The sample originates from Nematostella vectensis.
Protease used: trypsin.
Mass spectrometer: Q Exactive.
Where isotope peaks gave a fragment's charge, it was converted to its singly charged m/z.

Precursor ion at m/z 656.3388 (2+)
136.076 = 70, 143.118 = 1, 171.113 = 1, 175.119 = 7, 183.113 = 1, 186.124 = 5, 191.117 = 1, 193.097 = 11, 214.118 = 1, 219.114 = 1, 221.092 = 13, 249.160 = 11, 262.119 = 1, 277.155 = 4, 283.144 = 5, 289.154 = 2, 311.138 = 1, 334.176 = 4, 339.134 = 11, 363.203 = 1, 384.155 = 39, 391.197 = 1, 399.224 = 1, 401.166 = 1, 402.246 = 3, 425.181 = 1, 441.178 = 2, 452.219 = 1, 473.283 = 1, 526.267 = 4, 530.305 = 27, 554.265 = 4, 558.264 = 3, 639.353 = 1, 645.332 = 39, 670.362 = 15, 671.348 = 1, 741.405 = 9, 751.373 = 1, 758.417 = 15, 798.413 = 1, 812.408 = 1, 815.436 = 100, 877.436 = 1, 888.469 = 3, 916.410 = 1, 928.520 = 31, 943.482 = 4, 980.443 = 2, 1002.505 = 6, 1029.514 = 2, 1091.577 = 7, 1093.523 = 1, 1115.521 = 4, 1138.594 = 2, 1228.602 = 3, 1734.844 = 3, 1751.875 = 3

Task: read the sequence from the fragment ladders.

With m/z 656.3388 and charge 2+, the precursor has a neutral mass of 1310.663 Da.

Beginning at water plus a proton (19.018), read the y ions from the C-terminus:
y1 175.119: +156.101 = R
y3 402.246: +227.127 = a gap that could be A + R, or L/I + N, or Q + V
y4 473.283: +71.037 = A
y5 530.305: +57.022 = G
y6 645.332: +115.027 = D
y7 758.417: +113.085 = L/I
y8 815.436: +57.019 = G
y9 928.520: +113.084 = L/I
y10 1091.577: +163.057 = Y
Remaining mass between the last y ion and MH+: 220.09 = a gap that could be G + Y

b-ion ladder, read starting at the N-terminus, from a single proton (1.007):
b2 221.092: +220.085 = a gap that could be G + Y
b3 384.155: +163.063 = Y
b5 554.265: +170.110 = a gap that could be A + V, or G + L/I

Reading, N- to C-terminus: <220.085>YLGLDGA<227.127>R (unresolved stretches are given as masses). Each L may be isoleucine.

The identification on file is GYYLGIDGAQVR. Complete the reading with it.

The gap of 220.085 is GY, calculated 220.085.
The gap of 227.127 is QV, calculated 227.127.
Calculated mass 1310.662 Da; observed 1310.663 Da.

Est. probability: 99%
Matched peaks:
- 136.076: immonium Y
- 143.118: LG-CO internal
- 171.113: LG internal
- 175.119: y1+
- 193.097: a2+
- 221.092: b2+
- 249.160: YL-CO internal
- 277.155: YL internal
- 334.176: YLG internal
- 384.155: b3+
- 399.224: LGID internal
- 402.246: y3+
- 473.283: y4+
- 526.267: a5+
- 530.305: y5+
- 554.265: b5+
- 645.332: y6+
- 758.417: y7+
- 798.413: y8-NH3+
- 815.436: y8+
- 928.520: y9+
- 1091.577: y10+